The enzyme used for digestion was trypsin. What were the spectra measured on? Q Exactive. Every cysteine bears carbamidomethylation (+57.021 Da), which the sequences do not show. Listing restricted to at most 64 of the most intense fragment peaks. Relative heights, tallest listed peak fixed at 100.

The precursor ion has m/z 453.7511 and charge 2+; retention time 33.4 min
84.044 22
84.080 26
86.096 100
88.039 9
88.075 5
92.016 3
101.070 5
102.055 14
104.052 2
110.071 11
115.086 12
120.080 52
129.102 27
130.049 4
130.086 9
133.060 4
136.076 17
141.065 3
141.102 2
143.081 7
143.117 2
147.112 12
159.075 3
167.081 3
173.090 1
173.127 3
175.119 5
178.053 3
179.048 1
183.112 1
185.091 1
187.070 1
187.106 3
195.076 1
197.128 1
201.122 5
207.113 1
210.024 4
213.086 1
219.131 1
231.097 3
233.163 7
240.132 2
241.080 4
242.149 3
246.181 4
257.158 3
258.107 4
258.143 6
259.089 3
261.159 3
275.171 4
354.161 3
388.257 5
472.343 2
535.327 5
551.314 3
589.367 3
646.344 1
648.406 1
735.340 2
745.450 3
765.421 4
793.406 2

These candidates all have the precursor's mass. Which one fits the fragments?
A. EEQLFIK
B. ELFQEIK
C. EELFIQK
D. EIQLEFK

EELFIQK, option C. b and y ion matches: 3 for A, 1 for B, 6 for C and 1 for D.

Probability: 99%
Peaks accounted for: 147.11 [y1] | 275.17 [y2] | 388.26 [y3] | 535.33 [y4] | 648.41 [y5] | 259.09 [b2] | 129.10 [y1-H2O] | 130.09 [y1-NH3] | 258.14 [y2-NH3] | 241.08 [b2-H2O] | 354.16 [b3-H2O] | 102.06 [a1] | 231.10 [a2] | 233.16 [internal-LF-CO] | 242.15 [internal-IQ] | 261.16 [internal-LF] | 84.04 [imm(E-H2O)] | 84.08 [imm(K-NH3)] | 86.10 [imm(L/I)] | 101.07 [imm(Q)] | 120.08 [imm(F)]